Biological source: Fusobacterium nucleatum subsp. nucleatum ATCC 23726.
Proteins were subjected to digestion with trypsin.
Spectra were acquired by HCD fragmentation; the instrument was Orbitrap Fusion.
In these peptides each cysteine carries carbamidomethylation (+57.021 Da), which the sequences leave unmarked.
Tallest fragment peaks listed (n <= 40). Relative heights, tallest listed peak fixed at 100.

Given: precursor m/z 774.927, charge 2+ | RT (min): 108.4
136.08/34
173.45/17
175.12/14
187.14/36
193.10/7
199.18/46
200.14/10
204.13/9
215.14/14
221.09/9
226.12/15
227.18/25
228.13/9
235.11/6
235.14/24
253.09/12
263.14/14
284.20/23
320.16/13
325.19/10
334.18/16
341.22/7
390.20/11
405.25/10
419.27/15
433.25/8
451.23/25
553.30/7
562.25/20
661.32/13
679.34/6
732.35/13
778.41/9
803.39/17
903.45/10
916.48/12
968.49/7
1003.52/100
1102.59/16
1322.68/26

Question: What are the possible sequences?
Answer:
1. IIGYVPQVLDFER: very high

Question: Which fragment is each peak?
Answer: {"imm Y": 136.08, "y1": 175.12, "int GY-CO": 193.10, "a2": 199.18, "int QV-CO": 200.14, "int GY": 221.09, "int PQ": 226.12, "b2": 227.18, "int QV": 228.13, "int YV-CO": 235.14, "int YV": 263.14, "b3": 284.20, "int GYV": 320.16, "int VPQ": 325.19, "int IGY": 334.18, "int QVL": 341.22, "int IGYV": 433.25, "y3": 451.23, "int PQVLD": 553.30, "y5": 679.34, "y6": 778.41, "y8": 1003.52, "y9": 1102.59, "y11": 1322.68}
Probable co-eluting peptide: TISFSVLAAVGDGEGK, 2+, precursor 775.91. Ions: y2 204.13, b2 215.14, y4 390.20, y6 562.25, y7 661.32, y8 732.35, y9 803.39, y10 916.48